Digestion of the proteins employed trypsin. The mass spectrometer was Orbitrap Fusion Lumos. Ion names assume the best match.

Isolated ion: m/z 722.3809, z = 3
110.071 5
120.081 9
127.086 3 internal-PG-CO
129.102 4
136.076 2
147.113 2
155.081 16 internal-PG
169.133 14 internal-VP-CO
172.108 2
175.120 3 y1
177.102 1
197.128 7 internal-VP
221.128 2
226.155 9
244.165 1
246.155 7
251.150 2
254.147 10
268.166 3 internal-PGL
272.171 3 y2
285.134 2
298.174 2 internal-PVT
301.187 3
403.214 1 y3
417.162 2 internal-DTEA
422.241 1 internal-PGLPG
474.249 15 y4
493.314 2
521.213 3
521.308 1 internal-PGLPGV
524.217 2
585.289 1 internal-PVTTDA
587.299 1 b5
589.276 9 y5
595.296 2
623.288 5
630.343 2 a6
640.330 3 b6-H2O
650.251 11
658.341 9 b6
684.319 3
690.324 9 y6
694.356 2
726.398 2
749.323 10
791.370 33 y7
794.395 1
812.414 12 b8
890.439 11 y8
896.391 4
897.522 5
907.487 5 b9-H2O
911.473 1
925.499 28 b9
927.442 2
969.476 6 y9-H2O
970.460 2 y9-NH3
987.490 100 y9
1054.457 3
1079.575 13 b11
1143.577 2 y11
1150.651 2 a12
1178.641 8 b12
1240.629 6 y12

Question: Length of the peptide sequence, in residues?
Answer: Its length is 21 residues.

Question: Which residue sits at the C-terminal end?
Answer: Arginine [R].

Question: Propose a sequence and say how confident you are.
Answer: KIDTEAPGLPGVPVTTDAMPR (high, 99%)

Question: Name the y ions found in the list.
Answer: y1, y2, y3, y4, y5, y6, y7, y8, y9, y11 and y12.

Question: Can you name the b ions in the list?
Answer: b5, b6, b8, b9, b11 and b12.

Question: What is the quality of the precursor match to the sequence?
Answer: Error in ppm: +0.5 (calculated m/z 722.3805).

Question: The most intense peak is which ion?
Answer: m/z 987.490 is labelled y9, which refers to the last 9 residues (PVTTDAMPR), charge 1+.